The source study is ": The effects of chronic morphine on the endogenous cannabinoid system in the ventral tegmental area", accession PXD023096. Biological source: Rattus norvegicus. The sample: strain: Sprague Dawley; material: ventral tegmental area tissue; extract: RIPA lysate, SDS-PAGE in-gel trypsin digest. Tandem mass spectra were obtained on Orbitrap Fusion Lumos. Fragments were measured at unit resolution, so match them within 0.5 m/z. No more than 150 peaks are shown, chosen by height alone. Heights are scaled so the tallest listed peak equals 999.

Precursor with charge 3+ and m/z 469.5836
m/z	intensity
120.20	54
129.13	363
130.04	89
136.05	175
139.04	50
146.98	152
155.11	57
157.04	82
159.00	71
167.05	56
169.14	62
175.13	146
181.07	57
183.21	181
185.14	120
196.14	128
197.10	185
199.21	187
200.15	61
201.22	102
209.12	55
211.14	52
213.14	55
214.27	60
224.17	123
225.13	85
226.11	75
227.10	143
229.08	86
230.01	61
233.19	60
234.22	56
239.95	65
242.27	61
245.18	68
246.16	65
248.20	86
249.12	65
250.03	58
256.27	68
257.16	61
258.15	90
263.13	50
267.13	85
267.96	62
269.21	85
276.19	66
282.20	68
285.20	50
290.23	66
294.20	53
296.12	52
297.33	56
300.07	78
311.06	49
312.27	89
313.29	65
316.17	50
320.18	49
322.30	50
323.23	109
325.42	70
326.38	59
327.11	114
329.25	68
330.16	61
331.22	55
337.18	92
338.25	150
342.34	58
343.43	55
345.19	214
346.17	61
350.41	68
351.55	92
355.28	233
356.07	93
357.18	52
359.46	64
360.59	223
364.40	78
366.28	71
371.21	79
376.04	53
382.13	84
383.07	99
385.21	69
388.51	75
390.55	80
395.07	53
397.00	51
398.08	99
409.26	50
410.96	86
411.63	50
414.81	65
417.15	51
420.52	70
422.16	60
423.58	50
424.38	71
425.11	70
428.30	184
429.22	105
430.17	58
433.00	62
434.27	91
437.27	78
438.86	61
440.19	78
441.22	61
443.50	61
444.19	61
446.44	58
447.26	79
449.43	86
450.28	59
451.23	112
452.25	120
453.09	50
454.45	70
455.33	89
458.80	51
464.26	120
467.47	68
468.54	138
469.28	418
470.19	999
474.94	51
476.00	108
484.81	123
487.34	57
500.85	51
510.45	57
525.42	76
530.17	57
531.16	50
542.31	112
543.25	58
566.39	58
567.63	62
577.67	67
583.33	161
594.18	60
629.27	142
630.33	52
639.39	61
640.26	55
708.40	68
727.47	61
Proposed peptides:
1. KLLLDPSNT[+79.9663]PTK	0.90
2. KLLLDPS[+79.9663]NTPTK	0.10
Mass error: +5.1 ppm
Bond coverage: 4 of 11
From protein: Ragulator complex protein LAMTOR1 (Lamtor1, Q6P791)
Location: 20-31
Taxon: Rattus norvegicus
Neutral mass: 1405.729 Da
Assigned peaks for the leading candidate: 129.13 = y_1-H2O+; 355.28 = b_3+; 345.19 = y_3+; 583.33 = b_5+ or y_10++; 146.98 = y_1+; 224.17 = b_2-H2O+; 542.31 = y_5-H3PO4+; 248.20 = y_2+